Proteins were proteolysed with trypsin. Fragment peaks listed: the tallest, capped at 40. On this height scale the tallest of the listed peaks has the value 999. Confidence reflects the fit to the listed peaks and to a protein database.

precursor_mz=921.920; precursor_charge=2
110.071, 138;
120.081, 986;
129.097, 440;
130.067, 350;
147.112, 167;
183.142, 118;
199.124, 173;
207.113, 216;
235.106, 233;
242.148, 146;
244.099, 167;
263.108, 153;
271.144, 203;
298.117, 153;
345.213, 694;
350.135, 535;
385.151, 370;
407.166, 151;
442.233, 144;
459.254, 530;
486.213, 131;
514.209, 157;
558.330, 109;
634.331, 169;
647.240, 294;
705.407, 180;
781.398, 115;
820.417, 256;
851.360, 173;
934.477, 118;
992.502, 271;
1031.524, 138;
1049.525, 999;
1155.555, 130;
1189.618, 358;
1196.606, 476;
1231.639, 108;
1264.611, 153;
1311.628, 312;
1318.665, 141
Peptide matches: {"[Gln->pyro-Glu]-QWSFDFGATDFVNPTK": "99%"}
PTMs: cyclisation to pyroglutamate on the N-terminus
Formula: C87H115N19O26
Monoisotopic mass: 1841.8261 Da
Intensity explained: 66%
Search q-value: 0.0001
Residues whose order the peaks leave open: Q1-W2, A8-T9, P14-T15
What each peak is:
110.071, 138 = none;
120.081, 986 = immonium F;
129.097, 440 = none;
130.067, 350 = none;
147.112, 167 = y_1;
183.142, 118 = none;
199.124, 173 = none;
207.113, 216 = int SF-CO;
235.106, 233 = int SF;
242.148, 146 = none;
244.099, 167 = none;
263.108, 153 = none;
271.144, 203 = none;
298.117, 153 = b_2;
345.213, 694 = y_3;
350.135, 535 = int SFD;
385.151, 370 = b_3;
407.166, 151 = none;
442.233, 144 = y_4-NH3;
459.254, 530 = y_4;
486.213, 131 = none;
514.209, 157 = b_4-H2O;
558.330, 109 = y_5;
634.331, 169 = none;
647.240, 294 = b_5;
705.407, 180 = y_6;
781.398, 115 = none;
820.417, 256 = y_7;
851.360, 173 = none;
934.477, 118 = none;
992.502, 271 = y_9;
1031.524, 138 = y_10-H2O;
1049.525, 999 = y_10;
1155.555, 130 = none;
1189.618, 358 = none;
1196.606, 476 = y_11;
1231.639, 108 = none;
1264.611, 153 = none;
1311.628, 312 = y_12;
1318.665, 141 = none